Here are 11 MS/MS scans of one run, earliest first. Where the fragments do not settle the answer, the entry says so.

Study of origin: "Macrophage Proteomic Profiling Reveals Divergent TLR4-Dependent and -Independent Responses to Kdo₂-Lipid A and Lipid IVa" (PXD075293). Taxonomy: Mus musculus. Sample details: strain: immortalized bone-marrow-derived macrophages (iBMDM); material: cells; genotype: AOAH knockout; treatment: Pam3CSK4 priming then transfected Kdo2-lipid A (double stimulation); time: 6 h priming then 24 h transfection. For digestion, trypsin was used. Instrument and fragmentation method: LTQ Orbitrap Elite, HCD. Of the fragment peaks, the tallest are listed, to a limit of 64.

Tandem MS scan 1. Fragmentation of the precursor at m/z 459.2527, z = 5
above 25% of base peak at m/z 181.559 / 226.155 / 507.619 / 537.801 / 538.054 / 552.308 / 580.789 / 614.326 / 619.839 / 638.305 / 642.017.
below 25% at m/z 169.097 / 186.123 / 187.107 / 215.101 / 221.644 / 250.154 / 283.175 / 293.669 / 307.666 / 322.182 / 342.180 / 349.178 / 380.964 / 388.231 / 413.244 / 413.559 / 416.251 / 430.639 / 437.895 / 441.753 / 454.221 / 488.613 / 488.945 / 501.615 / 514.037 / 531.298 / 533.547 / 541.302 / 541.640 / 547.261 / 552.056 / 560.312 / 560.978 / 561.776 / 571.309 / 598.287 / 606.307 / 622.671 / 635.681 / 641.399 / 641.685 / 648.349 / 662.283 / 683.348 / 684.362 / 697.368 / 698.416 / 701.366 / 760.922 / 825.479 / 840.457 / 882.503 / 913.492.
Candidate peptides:
1. SGPKPFSAPK[+57.0215]PQTSPSPKPATK 0.30
2. SGPKPFSAPKPQTSPSPK[+57.0215]PATK 0.05
3. something unlisted 0.65
The doubt is over which residue is modified.
Explained peaks, taking the likeliest candidate: [(283.175, "int(GPK)"), (307.666, "b6++"), (342.180, "b7-H2O++"), (413.244, "y8++"), (413.559, "y12+++"), (416.251, "y4"), (507.619, "y14+++"), (531.298, "y15+++"), (560.312, "y16+++"), (571.309, "y11++"), (614.326, "b6"), (619.839, "y12++"), (641.399, "y6"), (641.685, "y18+++"), (642.017, "y18+++ isotope"), (683.348, "b7-H2O"), (701.366, "b7"), (760.922, "y14++"), (825.479, "y8"), (913.492, "y17++")]

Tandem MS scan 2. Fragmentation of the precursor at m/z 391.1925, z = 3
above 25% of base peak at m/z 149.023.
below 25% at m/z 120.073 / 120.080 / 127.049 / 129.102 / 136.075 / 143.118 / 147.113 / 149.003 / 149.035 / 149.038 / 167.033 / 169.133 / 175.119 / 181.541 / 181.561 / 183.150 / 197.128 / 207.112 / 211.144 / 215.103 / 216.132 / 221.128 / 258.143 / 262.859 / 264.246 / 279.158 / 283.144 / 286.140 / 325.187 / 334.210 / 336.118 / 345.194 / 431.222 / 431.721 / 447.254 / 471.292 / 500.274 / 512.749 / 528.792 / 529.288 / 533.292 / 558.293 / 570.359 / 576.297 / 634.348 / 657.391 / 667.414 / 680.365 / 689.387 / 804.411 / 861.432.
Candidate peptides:
1. FYGDLEK[+57.0215]DK 0.55
2. FYGDLEKD[+57.0215]K 0.15
3. something unlisted 0.30
The doubt is over which residue is modified.
Explained peaks, taking the likeliest candidate: [(120.080, "Imm-F"), (129.102, "y1-H2O"), (136.075, "Imm-Y"), (147.113, "y1"), (283.144, "a2"), (345.194, "y5++"), (431.222, "y7++"), (447.254, "y3"), (512.749, "y8++"), (558.293, "y4-H2O"), (576.297, "y4"), (689.387, "y5"), (804.411, "y6"), (861.432, "y7")]

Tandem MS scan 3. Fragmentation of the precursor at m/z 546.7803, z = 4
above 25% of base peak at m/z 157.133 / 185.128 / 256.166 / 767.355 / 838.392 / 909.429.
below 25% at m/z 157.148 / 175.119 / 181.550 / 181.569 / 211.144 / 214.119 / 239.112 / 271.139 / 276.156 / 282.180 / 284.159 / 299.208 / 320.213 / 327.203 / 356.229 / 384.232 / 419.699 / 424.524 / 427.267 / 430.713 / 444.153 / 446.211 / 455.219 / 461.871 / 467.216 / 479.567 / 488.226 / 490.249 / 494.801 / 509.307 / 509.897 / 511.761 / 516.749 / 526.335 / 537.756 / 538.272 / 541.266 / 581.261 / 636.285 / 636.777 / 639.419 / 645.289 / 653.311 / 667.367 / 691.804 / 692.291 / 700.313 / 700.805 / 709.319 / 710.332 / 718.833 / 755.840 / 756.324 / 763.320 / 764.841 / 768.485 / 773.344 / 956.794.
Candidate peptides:
1. [+57.0215]-KIQVLQQQADDAEERAER 0.40
2. K[+57.0215]IQVLQQQADDAEERAER 0.30
3. something unlisted 0.30
The doubt is over which residue is modified.
Explained peaks, taking the likeliest candidate: [(175.119, "y1"), (282.180, "b2-NH3"), (299.208, "b2"), (320.213, "b5++"), (427.267, "b3"), (430.713, "y7++"), (488.226, "y8++"), (509.307, "b4-NH3"), (526.335, "b4"), (581.261, "y10++"), (636.285, "y11-H2O++"), (636.777, "y11-NH3++"), (639.419, "b5"), (645.289, "y11++"), (700.313, "y12-H2O++"), (700.805, "y12-NH3++"), (709.319, "y12++"), (764.841, "y13-NH3++"), (773.344, "y13++")]

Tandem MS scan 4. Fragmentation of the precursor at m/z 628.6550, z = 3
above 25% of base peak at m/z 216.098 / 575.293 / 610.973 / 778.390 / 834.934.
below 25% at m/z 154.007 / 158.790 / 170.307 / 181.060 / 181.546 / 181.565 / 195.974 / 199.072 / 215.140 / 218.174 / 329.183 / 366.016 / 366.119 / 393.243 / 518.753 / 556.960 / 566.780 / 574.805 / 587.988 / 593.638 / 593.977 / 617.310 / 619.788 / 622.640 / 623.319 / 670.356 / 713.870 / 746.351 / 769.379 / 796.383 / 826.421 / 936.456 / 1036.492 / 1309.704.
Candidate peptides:
1. SQLESKENQK[+57.0215]FDVFK 0.15
2. SQLESK[+57.0215]ENQKFDVFK 0.15
3. SQLESKE[+57.0215]NQKFDVFK 0.05
4. SQLESKENQKFD[+57.0215]VFK 0.05
5. something unlisted 0.60
The doubt is over which residue is modified.
Explained peaks, taking the likeliest candidate: [(199.072, "b2-NH3"), (216.098, "b2"), (329.183, "b3"), (393.243, "y3"), (556.960, "y13+++"), (575.293, "int(NQK[+57.0215]F)"), (622.640, "precursor-H2O+++"), (670.356, "y10++"), (713.870, "y11++"), (746.351, "b12++"), (769.379, "y12-H2O++"), (778.390, "y12++"), (826.421, "y13-NH3++"), (834.934, "y13++")]

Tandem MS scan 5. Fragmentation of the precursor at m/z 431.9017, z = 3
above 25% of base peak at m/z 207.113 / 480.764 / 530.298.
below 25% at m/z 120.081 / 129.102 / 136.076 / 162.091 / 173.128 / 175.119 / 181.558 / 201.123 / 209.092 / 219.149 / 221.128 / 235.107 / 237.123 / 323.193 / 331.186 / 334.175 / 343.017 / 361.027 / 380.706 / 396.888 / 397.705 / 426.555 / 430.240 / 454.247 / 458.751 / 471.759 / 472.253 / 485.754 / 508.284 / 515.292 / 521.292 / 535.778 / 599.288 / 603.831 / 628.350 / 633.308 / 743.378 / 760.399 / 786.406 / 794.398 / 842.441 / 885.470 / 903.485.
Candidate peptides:
1. SFVTVDSNLRR 0.99
Explained peaks: [(120.081, "Imm-F"), (173.128, "int(VT-CO)"), (175.119, "y1"), (201.123, "int(VT)"), (207.113, "a2"), (235.107, "b2"), (323.193, "y5++"), (334.175, "b3"), (380.706, "y6++"), (430.240, "y7++"), (471.759, "y8-H2O++"), (472.253, "y8-NH3++"), (480.764, "y8++"), (521.292, "y9-H2O++"), (530.298, "y9++"), (603.831, "y10++"), (628.350, "y5-NH3"), (743.378, "y6-NH3"), (760.399, "y6"), (842.441, "y7-NH3")]

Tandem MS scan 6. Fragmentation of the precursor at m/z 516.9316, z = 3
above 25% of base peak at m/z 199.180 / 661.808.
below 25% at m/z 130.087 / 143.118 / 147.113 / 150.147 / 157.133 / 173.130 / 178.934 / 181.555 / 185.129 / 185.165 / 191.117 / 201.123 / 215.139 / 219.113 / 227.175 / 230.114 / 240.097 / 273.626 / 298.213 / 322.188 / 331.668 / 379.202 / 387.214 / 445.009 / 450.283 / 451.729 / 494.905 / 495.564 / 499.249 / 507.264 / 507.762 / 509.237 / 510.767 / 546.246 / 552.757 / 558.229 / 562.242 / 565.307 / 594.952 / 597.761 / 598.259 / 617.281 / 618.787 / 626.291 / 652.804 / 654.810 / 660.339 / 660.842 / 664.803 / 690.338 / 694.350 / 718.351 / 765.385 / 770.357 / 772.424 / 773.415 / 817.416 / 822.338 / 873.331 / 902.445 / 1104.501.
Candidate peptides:
1. IIAFSDHAEDFRK 0.99
Explained peaks: [(130.087, "y1-NH3"), (147.113, "y1"), (157.133, "int(IA-CO)"), (185.129, "int(IA)"), (191.117, "int(AF-CO)"), (199.180, "a2"), (219.113, "int(AF)"), (227.175, "b2"), (298.213, "b3"), (450.283, "y3"), (451.729, "y7++"), (509.237, "y8++"), (552.757, "y9++"), (565.307, "y4"), (617.281, "y10-H2O++"), (626.291, "y10++"), (652.804, "y11-H2O++"), (661.808, "y11++"), (694.350, "y5"), (718.351, "y12++"), (765.385, "y6"), (902.445, "y7"), (1104.501, "y9")]

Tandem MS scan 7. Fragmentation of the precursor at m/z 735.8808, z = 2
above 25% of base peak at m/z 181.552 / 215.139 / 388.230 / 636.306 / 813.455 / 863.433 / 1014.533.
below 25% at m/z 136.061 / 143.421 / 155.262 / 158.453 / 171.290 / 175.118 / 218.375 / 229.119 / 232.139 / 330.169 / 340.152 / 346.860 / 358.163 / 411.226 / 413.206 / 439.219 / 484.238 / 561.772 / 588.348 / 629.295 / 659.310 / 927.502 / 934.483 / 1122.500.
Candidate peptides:
1. EIDVSNPQTVGVGR 0.99
Explained peaks: [(175.118, "y1"), (215.139, "a2"), (229.119, "int(ID)"), (232.139, "y2"), (330.169, "a3"), (340.152, "b3-H2O"), (358.163, "b3"), (388.230, "y4"), (439.219, "b4-H2O"), (588.348, "y6"), (813.455, "y8"), (927.502, "y9"), (1014.533, "y10")]

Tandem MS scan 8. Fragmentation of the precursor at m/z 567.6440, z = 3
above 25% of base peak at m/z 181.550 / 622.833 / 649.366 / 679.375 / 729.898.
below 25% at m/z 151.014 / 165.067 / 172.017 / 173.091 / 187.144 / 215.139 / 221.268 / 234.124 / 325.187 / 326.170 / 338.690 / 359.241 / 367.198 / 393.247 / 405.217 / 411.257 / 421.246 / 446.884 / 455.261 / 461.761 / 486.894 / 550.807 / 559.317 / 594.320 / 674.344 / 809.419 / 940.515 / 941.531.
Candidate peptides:
1. ELTIGSK[+57.0215]LQDAEIAR 0.70
2. something unlisted 0.30
Explained peaks: [(215.139, "a2"), (326.170, "b3-H2O"), (359.241, "y3"), (550.807, "y9++"), (559.317, "y5"), (594.320, "y10++"), (622.833, "y11++"), (674.344, "y6"), (679.375, "y12++"), (729.898, "y13++")]

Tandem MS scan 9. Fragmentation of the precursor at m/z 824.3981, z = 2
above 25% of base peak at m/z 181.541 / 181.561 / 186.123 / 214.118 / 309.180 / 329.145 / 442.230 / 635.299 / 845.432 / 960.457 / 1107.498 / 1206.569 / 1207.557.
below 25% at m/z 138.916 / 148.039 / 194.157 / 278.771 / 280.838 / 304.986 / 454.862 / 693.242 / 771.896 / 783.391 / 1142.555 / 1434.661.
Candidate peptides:
1. [+57.0215]-GVDIVM[+15.9949]DPLGGSDTAK 0.35
2. something unlisted 0.65
Explained peaks: [(186.123, "a2"), (214.118, "b2"), (329.145, "b3"), (442.230, "b4"), (635.299, "y7"), (845.432, "y9"), (960.457, "y10"), (1107.498, "y11"), (1206.569, "y12"), (1434.661, "y14")]

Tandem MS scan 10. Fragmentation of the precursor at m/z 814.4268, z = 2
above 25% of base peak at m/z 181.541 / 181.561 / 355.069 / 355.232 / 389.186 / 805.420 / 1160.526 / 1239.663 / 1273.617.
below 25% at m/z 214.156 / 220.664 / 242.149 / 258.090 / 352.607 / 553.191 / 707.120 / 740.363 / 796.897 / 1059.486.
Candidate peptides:
1. QLLLTADDRVNPC[+57.0215]I 0.90
Explained peaks: [(214.156, "a2"), (242.149, "b2"), (258.090, "int(PC[+57.0215])"), (355.232, "b3"), (389.186, "y3"), (740.363, "b13-NH3++"), (805.420, "precursor-H2O++"), (1059.486, "y9"), (1160.526, "y10"), (1239.663, "b11"), (1273.617, "y11")]

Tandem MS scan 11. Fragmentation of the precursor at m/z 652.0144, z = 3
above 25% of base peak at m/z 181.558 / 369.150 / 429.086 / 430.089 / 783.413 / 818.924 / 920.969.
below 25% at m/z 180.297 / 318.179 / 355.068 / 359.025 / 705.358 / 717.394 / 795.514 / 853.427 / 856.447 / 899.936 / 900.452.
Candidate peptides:
1. LGFAGVVQEISFGTTK[+57.0215]DK 0.25
2. LGFAGVVQEISFGTTKD[+57.0215]K 0.10
3. something unlisted 0.65
The doubt is over which residue is modified.
Explained peaks, taking the likeliest candidate: [(318.179, "b3"), (705.358, "y12++"), (783.413, "y14++"), (818.924, "y15++"), (853.427, "y7"), (920.969, "y17++")]